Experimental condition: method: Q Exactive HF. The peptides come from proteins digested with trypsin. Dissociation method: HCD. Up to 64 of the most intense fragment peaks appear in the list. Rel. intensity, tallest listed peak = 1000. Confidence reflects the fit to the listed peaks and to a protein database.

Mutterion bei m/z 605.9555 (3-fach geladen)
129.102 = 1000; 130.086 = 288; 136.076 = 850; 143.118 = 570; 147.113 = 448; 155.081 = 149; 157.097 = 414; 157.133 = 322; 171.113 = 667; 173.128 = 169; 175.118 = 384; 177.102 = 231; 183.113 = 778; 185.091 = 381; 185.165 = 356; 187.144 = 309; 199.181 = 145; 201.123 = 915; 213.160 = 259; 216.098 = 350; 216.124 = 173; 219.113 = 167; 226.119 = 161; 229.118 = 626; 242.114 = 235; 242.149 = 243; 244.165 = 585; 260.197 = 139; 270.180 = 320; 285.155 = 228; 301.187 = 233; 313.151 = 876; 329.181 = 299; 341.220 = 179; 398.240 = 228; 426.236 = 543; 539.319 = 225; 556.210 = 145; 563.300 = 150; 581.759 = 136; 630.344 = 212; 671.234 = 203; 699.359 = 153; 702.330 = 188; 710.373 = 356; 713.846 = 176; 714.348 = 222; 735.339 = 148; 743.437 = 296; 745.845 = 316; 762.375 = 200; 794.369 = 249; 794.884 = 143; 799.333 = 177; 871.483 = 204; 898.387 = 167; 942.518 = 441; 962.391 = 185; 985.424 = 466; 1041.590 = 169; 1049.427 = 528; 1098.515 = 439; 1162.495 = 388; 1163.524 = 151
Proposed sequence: LDPSGAILSYKDM(ox)M(ox)DK
How sure: near certain
Modifications: oxidation on M13 and oxidation on M14; Elemental formula: C77H126N18O28S2; Bonds covered: 10 of 15; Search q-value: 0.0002; Precursor neutral mass: 1814.845 Da; Stretches of unproven order: L1-D2, G5-I7, M13-D15
Peak assignments: 129.102 is y1-H2O, 201.123 is a2, 313.151 is internal PSGA, 136.076 is Imm-Y, 229.118 is b2, 426.236 is internal PSGAI, 1049.427 is y8, 985.424 is y8-CH4SO, 147.113 is y1, 1098.515 is y9-CH4SO, 216.098 is internal SGA, 745.845 is y13 2+, 329.181 is internal SGAI, 130.086 is y1-NH3, 794.369 is y14 2+, 242.149 is internal GAI, 242.114 is internal PSG, 539.319 is internal PSGAIL, 714.348 is y13-CH4SO 2+ M+1, 671.234 is y5, 762.375 is y14-CH4SO 2+, 702.330 is y12 2+, 962.391 is y7, 799.333 is y6, 713.846 is y13-CH4SO 2+, 556.210 is y4, 581.759 is y9 2+